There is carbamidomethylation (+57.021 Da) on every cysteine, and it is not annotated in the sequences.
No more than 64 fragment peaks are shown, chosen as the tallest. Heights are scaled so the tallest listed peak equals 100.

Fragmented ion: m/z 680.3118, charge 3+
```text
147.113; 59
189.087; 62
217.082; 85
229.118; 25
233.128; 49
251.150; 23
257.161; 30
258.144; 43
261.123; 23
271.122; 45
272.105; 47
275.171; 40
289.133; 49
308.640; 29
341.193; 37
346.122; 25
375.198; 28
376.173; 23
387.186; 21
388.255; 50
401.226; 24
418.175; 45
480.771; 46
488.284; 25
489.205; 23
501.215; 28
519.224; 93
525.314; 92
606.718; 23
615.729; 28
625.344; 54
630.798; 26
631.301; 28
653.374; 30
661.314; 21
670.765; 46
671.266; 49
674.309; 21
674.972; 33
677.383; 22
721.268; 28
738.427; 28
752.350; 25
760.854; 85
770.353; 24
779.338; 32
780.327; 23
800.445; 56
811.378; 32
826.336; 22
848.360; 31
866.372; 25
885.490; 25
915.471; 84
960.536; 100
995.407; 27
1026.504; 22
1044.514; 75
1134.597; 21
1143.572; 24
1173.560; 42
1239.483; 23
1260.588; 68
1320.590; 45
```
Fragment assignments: 147.11 -> y1 +K; 275.17 -> y2 +Q; 388.26 -> y3 +L; 525.31 -> y4 +H; 653.37 -> y5 +Q; 800.45 -> y6 +F; 915.47 -> y7 +D; 1044.51 -> y8 +E; 1173.56 -> y9 +E; 1260.59 -> y10 +S; 630.80 -> y10++; 760.85 -> y12++ +PY; 811.38 -> y13++ +T; 289.13 -> b2 +CK; 418.18 -> b3 +E; 519.22 -> b4 +T; 308.64 -> b5++ +P; 779.34 -> b6 +Y; 866.37 -> b7 +S; 995.41 -> b8 +E; 1239.48 -> b10 +ED; 826.34 -> b13++ +FQH; 257.16 -> y2-H2O; 258.14 -> y2-NH3; 1026.50 -> y8-H2O; 271.12 -> b2-H2O; 272.11 -> b2-NH3; 501.22 -> b4-H2O; 848.36 -> b7-H2O; 489.21 -> b8-H2O++; 674.31 -> p-H2O+++; 189.09 -> internal-SE-CO; 217.08 -> internal-SE; 233.13 -> internal-PY-CO; 251.15 -> internal-HL; 261.12 -> internal-PY; 346.12 -> internal-SEE; 721.27 -> internal-PYSEED; 631.30 -> y10++ 13C
Best match: CKETPYSEEDFQHLQK
P(correct): 0.99
Lower-ranked matches: none found
Molecular formula: C88H131N23O31S
Theoretical neutral mass: 2037.9102 Da
Error: +1.6 ppm
Share of listed intensity explained: 67%
Cleavages seen: 14 of 15
Protein: Protein MIS12 homolog (MIS12, Q9H081)
Stretches of unproven order: C1-K2

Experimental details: The material is from Homo sapiens. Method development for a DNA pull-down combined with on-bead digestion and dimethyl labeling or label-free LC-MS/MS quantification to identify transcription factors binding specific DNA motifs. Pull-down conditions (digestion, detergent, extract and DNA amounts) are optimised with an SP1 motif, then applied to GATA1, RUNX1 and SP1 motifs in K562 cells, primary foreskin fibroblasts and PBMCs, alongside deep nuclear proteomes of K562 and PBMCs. The sample was digested using trypsin. The experiment used HCD for fragmentation.